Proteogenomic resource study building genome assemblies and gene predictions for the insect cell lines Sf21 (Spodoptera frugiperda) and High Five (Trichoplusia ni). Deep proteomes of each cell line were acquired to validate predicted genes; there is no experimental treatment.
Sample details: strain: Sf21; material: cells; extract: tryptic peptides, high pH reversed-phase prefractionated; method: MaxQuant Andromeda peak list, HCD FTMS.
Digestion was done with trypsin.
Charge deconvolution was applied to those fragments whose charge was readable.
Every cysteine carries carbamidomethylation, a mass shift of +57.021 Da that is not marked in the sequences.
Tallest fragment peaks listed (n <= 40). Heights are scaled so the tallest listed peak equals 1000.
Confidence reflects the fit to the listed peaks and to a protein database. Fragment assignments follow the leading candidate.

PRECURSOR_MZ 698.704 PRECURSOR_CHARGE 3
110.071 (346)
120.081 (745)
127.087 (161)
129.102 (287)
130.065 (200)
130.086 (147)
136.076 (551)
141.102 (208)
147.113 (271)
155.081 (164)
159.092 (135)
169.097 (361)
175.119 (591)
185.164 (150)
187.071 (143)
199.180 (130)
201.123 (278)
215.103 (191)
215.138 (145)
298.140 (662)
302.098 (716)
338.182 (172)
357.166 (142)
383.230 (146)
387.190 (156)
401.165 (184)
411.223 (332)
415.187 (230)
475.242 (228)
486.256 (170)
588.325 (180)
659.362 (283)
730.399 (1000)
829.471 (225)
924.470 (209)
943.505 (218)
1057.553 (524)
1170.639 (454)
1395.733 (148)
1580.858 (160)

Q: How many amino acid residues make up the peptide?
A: Number of residues: 19.

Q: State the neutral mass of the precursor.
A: Subtract 1.00728 from the m/z and multiply the result by 3: 2093.090 Da.

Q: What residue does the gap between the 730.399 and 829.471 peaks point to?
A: The gap amounts to 99.072; the matching residue is valine (V) at residue mass 99.068.

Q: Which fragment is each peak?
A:
175.119,y1
338.182,y2
475.242,y3
588.325,y4
659.362,y5
730.399,y6
829.471,y7
943.505,y8
1057.553,y9
1170.639,y10
1580.858,y14
215.103,b2
401.165,b4
924.470,b9
1395.733,y12-NH3
141.102,internal PA-CO
169.097,internal PA
187.071,internal N[Deamidated]A
298.140,internal PAE
302.098,internal N[Deamidated]AD
411.223,internal IPAE
110.071,Imm-H
136.076,Imm-Y

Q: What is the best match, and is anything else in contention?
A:
1) VN[Deamidated]ADIPAEILNNVAALHYR [98%]

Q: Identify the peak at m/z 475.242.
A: At m/z 475.242: y3, corresponding to the last 3 residues (HYR), charge 1+.

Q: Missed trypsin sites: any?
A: Count: 0.

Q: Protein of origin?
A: RNA polymerase-associated protein CTR9 homolog (LOC118276253, A0A9R0DES7, Spodoptera frugiperda), residues 442 to 460 (not unique: other genes encoding it, 2).